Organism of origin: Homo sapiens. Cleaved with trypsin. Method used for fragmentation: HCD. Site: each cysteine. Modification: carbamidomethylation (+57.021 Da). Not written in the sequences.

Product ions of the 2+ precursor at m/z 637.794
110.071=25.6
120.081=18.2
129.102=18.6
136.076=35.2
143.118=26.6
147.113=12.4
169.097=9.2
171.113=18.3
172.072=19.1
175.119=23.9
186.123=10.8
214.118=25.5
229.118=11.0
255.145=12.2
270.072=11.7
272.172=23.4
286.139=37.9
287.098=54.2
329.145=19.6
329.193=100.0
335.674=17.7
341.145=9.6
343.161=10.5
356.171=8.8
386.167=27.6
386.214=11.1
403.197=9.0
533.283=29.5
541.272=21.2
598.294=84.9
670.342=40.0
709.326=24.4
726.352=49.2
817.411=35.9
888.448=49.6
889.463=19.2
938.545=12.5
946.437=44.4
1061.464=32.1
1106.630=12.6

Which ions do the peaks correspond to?
m/z 175.119: y1
m/z 272.172: y2
m/z 329.193: y3
m/z 541.272: y5
m/z 598.294: y6
m/z 726.352: y7
m/z 946.437: y9
m/z 1061.464: y10
m/z 214.118: b2
m/z 329.145: b3
m/z 386.167: b4
m/z 255.145: y2-NH3
m/z 709.326: y7-NH3
m/z 186.123: a2
m/z 229.118: internal LD
m/z 286.139: internal LDG
m/z 136.076: immonium Y

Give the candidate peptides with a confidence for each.
(+43.01)-GLDGYQGPDGPR (confident)

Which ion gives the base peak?
The peak at m/z 329.193 is assigned to y3, which represents the last 3 residues (GPR), charge 1+.

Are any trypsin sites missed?
Zero.

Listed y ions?
y1, y2, y3, y5, y6, y7, y9 and y10.

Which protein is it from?
Collagen alpha-2(IV) chain (COL4A2, P08572), residues 323 to 334.